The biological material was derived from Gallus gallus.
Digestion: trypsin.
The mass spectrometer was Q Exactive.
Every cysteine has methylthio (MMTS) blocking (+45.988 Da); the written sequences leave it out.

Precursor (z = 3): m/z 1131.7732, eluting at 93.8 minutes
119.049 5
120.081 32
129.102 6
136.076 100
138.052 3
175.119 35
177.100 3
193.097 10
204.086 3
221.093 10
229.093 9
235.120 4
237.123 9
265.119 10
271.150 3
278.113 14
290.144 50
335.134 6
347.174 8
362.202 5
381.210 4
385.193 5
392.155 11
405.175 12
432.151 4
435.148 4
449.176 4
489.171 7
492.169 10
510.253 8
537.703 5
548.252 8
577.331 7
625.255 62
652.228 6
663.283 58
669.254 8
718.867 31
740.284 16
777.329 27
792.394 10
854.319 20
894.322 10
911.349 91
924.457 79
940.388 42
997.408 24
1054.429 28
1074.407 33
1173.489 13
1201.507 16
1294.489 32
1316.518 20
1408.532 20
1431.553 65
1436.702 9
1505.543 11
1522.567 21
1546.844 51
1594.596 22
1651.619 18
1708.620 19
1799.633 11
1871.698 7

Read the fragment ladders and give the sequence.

Since the precursor at m/z 1131.7732 has charge 3+, its neutral mass is 3392.298 Da.

y-ion ladder, read starting at the C-terminus, from H2O plus a proton (19.018):
y1 175.119: +156.101 = R
y2 290.144: +115.025 = D
y3 405.175: +115.031 = D
y5 625.255: +220.080 = perhaps G + Y (order unknown)
y6 740.284: +115.029 = D
y7 854.319: +114.035 = N
y8 911.349: +57.030 = G
y9 1074.407: +163.058 = Y
y11 1294.489: +220.082 = perhaps G + Y (order unknown)
y12 1408.532: +114.043 = N
y13 1522.567: +114.035 = N
Subtracting the last y ion from MH+: 1870.74 = a gap that this step does not resolve

b series, N-terminal end first, starting from the mass of a proton (1.007):
b(n) 271.150: +270.143 = perhaps N + R (order unknown)
b(n) 385.193: +114.043 = tentatively N, or G + G
b(n) 548.252: +163.059 = Y
b(n) 663.283: +115.031 = D
b(n) 777.329: +114.046 = tentatively N, or G + G
b(n) 940.388: +163.059 = Y
b(n) 997.408: +57.020 = G
b(n) 1054.429: +57.021 = G
b(n) 1201.507: +147.078 = F
b(n) 1316.518: +115.011 = D
b(n) 1431.553: +115.035 = D
b(n) 1651.619: +220.066 = perhaps G + Y (order unknown)
b(n) 1871.698: +220.079 = perhaps G + Y (order unknown)

The steps fix <gap 270.143><gap 114.043>YD<gap 114.046>YGGFDD<gap 220.066><gap 220.079>NN<gap 220.082>YGND<gap 220.080>DDR, where a mass stands for residues that they leave open.

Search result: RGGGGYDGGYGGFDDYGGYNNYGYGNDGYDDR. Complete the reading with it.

The gap of 270.143 is RGG, calculated 270.144.
The gap of 114.043 is GG, calculated 114.043.
The gap of 114.046 is GG, calculated 114.043.
The gap of 220.066 is YG, calculated 220.085.
The gap of 220.079 is GY, calculated 220.085.
The gap of 220.082 is YG, calculated 220.085.
The gap of 220.080 is GY, calculated 220.085.
Its calculated mass is 3392.294 Da, and the precursor gives 3392.298.

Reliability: near certain
Explained peaks: {"imm F": 120.08, "imm Y": 136.08, "y1": 175.12, "b5^2+": 193.10, "internal GY": 221.09, "internal NN": 229.09, "b3": 271.15, "internal YN": 278.11, "y2": 290.14, "internal GYN": 335.13, "b5": 385.19, "internal YNN": 392.16, "y3": 405.18, "internal GFDD": 435.15, "internal GYNN": 449.18, "y9^2+": 537.70, "b6": 548.25, "y5": 625.26, "b7": 663.28, "y6": 740.28, "b9": 777.33, "y7": 854.32, "y8-NH3": 894.32, "y8": 911.35, "b10": 940.39, "b11": 997.41, "b12": 1054.43, "y9": 1074.41, "b13": 1201.51, "y11": 1294.49, "b14": 1316.52, "y12": 1408.53, "b15": 1431.55, "y13-NH3": 1505.54, "y13": 1522.57, "b16": 1594.60, "b17": 1651.62, "b19": 1871.70}